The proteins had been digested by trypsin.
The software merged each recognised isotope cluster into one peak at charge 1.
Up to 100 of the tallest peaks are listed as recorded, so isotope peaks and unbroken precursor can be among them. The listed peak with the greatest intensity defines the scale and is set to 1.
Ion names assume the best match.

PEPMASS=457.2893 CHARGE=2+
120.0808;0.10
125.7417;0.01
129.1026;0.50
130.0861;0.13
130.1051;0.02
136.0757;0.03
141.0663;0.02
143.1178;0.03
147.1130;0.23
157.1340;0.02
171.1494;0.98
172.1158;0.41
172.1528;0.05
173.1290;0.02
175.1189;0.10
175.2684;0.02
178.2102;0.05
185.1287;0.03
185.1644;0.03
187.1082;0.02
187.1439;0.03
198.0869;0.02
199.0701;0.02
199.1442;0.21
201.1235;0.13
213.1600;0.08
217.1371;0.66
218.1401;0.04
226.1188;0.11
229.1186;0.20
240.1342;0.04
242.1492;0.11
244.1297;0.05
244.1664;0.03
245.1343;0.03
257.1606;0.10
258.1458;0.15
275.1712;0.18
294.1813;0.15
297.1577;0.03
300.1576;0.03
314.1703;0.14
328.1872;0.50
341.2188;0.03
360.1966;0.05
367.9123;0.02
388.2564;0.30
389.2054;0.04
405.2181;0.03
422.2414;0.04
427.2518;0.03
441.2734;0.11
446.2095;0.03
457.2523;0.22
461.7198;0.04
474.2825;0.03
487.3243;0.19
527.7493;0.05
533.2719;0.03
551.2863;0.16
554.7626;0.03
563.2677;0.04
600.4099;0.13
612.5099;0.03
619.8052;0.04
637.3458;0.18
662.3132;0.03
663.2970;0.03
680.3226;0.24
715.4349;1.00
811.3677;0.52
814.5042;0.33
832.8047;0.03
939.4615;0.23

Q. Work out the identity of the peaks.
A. 129.1026 (y1-H2O+), 130.0861 (y1-NH3+), 130.1051 (y1-H2O+ isotope), 147.1130 (y1+), 171.1494 (a2+), 172.1528 (a2+ isotope), 185.1644 (int IV-CO), 199.1442 (b2+), 201.1235 (int DI-CO), 213.1600 (int IV), 229.1186 (int DI), 242.1492 (int LQ), 244.1664 (y4++), 257.1606 (y2-H2O+), 258.1458 (y2-NH3+), 275.1712 (y2+), 314.1703 (b3+), 328.1872 (int VDI), 341.2188 (int VLQ), 388.2564 (y3+), 427.2518 (b4+), 441.2734 (int DIVL), 487.3243 (y4+), 600.4099 (y5+), 715.4349 (y6+), 814.5042 (y7+)

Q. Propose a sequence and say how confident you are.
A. VVDIVLQK
Est. probability: 0.99

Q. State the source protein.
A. alpha-1,2-Mannosidase (LOC113508487, A0A7E5X3X8, Trichoplusia ni), residues 95 to 102.